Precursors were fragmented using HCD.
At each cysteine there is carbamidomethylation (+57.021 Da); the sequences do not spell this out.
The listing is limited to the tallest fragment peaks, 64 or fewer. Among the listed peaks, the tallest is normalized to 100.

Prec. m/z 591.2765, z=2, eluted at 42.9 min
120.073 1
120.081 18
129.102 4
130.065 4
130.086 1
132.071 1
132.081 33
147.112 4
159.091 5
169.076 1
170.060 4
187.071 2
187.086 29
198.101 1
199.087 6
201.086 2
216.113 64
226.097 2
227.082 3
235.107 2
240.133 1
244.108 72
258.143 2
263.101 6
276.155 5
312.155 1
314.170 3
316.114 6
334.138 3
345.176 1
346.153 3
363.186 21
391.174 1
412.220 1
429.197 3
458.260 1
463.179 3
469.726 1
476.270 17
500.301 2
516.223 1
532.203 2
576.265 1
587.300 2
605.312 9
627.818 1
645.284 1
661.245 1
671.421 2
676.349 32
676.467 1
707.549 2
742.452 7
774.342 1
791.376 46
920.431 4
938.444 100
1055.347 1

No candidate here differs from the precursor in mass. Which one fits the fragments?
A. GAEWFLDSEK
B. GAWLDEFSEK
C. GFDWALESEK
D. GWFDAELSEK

Pick D, GWFDAELSEK. Ion matches (b and y): 3 for A, 3 for B, 5 for C and 11 for D.

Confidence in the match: 99%
Marked peaks: 120.081 imm. F, 129.102 y1-H2O, 130.086 y1-NH3, 147.112 y1, 159.091 imm. W, 187.071 internal-DA, 201.086 internal-AE, 216.113 a2, 226.097 b2-H2O, 235.107 internal-FD-CO, 244.108 b2, 258.143 y2-H2O, 263.101 internal-FD, 276.155 y2, 314.170 internal-AEL, 316.114 internal-DAE, 334.138 internal-FDA, 345.176 y3-H2O, 363.186 y3, 391.174 b3, 429.197 internal-DAEL, 458.260 y4-H2O, 463.179 internal-FDAE, 469.726 y8++, 476.270 y4, 587.300 y5-H2O, 605.312 y5, 676.349 y6, 791.376 y7, 920.431 y8-H2O, 938.444 y8